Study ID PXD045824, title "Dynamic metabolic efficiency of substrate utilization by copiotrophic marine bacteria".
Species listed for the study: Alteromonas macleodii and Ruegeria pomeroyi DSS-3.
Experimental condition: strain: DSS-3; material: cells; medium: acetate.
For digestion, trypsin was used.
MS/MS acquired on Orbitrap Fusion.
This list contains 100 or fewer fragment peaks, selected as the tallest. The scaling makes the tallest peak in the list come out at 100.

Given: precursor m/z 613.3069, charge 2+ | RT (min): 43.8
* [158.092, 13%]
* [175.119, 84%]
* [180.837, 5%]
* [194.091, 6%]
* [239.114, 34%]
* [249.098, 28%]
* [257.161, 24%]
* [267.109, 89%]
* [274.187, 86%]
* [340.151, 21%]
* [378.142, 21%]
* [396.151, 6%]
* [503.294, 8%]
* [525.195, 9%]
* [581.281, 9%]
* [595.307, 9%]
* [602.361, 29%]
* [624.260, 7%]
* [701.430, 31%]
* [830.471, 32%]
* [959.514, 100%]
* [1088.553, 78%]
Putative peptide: HEEEVVTGVAR
Certainty: good, 90%
Other contenders: -
Mods: none
Formula: C51H84N16O19
Precursor mass error: -8.7 ppm
Explained intensity: 78%
From protein: D-beta-hydroxybutyrate dehydrogenase (bdh-2, Q5LPM5)
Matched peaks: y1-NH3 158.09 | y1 175.12 | a2 239.11 | b2-H2O 249.10 | b2 267.11 | b3-H2O 378.14 | b3 396.15 | y5 503.29 | b4 525.20 | y6 602.36 | b5 624.26 | y7 701.43 | y8 830.47 | y9 959.51 | y10 1088.55